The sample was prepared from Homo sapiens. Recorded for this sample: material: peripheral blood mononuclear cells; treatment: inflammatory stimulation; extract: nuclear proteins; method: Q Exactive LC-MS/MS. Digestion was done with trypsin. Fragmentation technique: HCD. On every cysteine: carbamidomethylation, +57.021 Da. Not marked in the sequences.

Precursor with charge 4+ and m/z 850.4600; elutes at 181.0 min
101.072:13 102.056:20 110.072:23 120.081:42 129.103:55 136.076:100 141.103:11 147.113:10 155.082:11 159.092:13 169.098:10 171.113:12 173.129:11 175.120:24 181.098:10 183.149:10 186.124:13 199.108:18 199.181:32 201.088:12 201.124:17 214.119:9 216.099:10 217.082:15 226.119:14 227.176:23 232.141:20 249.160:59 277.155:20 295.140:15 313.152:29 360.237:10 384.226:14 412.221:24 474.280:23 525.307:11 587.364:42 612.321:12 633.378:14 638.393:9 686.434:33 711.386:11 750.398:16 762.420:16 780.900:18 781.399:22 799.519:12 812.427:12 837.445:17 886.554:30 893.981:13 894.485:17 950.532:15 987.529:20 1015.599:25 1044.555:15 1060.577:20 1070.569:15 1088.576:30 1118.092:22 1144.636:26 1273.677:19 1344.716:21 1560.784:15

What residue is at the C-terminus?
Arginine (R)

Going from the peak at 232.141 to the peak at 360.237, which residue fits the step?
With a residue mass of 128.095, lysine (K) matches the gap of 128.096.

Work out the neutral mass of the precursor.
(m/z − 1.00728) × 4 = 3397.811 Da.

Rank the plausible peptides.
IYSLREPQTPTNVIILSEAEEESLVLNKGR - 0.99

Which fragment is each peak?
- 175.120: y1
- 232.141: y2
- 360.237: y3
- 474.280: y4
- 587.364: y5
- 686.434: y6
- 799.519: y7
- 886.554: y8
- 1015.599: y9
- 1144.636: y10
- 1273.677: y11
- 1344.716: y12
- 1560.784: y14
- 780.900: y14(2+)
- 837.445: y15(2+)
- 893.981: y16(2+)
- 950.532: y17(2+)
- 277.155: b2
- 633.378: b5
- 762.420: b6
- 987.529: b8
- 1088.576: b9
- 750.398: b13(2+)
- 1070.569: b9-H2O
- 249.160: a2
- 1060.577: a9
- 171.113: int TP-CO
- 173.129: int SL-CO
- 181.098: int TP-H2O
- 186.124: int KG
- 199.108: int TP
- 199.181: int II-CO
- 201.088: int EA
- 201.124: int SL
- 214.119: int NV
- 216.099: int TN
- 217.082: int SE
- 226.119: int PQ
- 227.176: int II
- 295.140: int PTN-H2O
- 313.152: int PTN
- 412.221: int PTNV
- 525.307: int PTNVI
- 638.393: int PTNVII
- 101.072: immonium Q
- 102.056: immonium E
- 136.076: immonium Y
- 781.399: y14(2+) iso1
- 894.485: y16(2+) iso1

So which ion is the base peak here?
The ion immonium Y accounts for m/z 136.076: the immonium ion of tyrosine.

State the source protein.
Nuclear pore complex protein Nup88 (NUP88, Q99567), residues 199 to 228.